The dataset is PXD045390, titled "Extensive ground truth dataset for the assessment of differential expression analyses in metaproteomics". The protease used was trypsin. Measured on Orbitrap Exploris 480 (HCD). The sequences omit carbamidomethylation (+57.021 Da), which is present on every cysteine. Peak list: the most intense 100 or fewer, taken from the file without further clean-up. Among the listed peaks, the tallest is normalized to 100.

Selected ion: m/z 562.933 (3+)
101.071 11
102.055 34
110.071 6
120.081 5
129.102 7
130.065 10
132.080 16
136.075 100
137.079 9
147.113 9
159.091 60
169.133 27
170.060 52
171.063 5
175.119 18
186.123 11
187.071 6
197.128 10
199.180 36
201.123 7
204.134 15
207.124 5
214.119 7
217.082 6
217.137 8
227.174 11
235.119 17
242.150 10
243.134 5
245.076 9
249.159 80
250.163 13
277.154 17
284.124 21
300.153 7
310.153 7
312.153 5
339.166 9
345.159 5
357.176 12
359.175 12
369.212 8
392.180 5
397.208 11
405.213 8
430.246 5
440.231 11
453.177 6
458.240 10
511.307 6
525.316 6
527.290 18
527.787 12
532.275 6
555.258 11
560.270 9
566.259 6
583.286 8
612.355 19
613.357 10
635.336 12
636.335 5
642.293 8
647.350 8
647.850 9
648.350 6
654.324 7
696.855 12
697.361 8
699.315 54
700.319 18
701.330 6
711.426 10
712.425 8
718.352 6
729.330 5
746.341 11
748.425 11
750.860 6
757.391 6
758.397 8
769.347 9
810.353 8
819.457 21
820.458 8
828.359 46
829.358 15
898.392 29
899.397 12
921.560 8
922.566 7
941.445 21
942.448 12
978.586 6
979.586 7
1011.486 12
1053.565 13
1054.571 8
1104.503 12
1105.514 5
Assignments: immonium Q 101.071, immonium E 102.055, immonium H 110.071, immonium Y 136.075, immonium Y M+1 137.079, immonium W 159.091, y(1) 175.119, internal-PAD 284.124, internal-ADL 300.153, internal-DLY 392.180, internal-PADL 397.208, y(3) 440.231, y(4) 555.258, internal-PADLY 560.270, b(5) 583.286, y(5) 642.293, y(6) 699.315, y(6) M+1 700.319, a(6) 718.352, b(6) 746.341, y(13)²⁺ 750.860, y(7)-H2O 810.353, y(7) 828.359, y(7) M+1 829.358, y(8) 941.445, y(8) M+1 942.448, y(9) 1104.503, y(9) M+1 1105.514
Possible identities:
  WPADLYLEGSDQHR (prob. 99%)
Modifications: none; Molecular formula: C75H107N21O24
Probable second peptide in the scan: IMNVIGEPVDEAGPLVTAHKR, 4+, precursor 562.30. Ions: b(3) 359.175, b(4) 458.240, y(4) 511.307, y(5) 612.355, y(6) 711.426, b(7) 757.391, y(8) 921.560, y(9) 978.586